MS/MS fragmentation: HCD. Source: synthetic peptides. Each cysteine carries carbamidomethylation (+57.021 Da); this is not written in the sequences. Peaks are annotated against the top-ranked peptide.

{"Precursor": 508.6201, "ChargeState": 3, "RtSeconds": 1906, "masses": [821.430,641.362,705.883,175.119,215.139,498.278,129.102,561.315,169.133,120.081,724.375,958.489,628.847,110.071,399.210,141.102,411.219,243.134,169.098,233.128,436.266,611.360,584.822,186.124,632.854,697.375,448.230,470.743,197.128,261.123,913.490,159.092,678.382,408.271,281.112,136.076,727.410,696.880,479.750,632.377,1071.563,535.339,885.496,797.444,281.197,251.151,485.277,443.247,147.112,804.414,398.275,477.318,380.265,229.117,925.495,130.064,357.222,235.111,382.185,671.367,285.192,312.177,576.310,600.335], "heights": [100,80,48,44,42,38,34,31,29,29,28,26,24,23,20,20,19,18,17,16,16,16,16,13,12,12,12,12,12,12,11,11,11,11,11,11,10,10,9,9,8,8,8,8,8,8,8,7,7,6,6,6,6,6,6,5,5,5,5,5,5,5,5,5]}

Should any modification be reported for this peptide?
Modifications to report: none.

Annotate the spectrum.
* 110.07 = immonium H
* 136.08 = immonium Y
* 141.10 = a2
* 159.09 = immonium W
* 169.10 = b2
* 175.12 = y1
* 285.19 = internal VGK
* 398.28 = internal VGKI
* 411.22 = y6 2+
* 436.27 = internal GKIH
* 448.23 = y3
* 470.74 = y7-H2O 2+
* 479.75 = y7 2+
* 561.32 = y4
* 600.34 = y9 2+
* 628.85 = y10 2+
* 678.38 = y11 2+
* 724.38 = y5
* 821.43 = y6
* 958.49 = y7
* 1071.56 = y8

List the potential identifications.
APVGKIHPYISWR, secure, 99%

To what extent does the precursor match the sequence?
From the calculated m/z, 508.6209, an error of -1.6 ppm follows.

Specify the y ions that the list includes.
y1, y3, y4, y5, y6, y7, y8, y9, y10 and y11.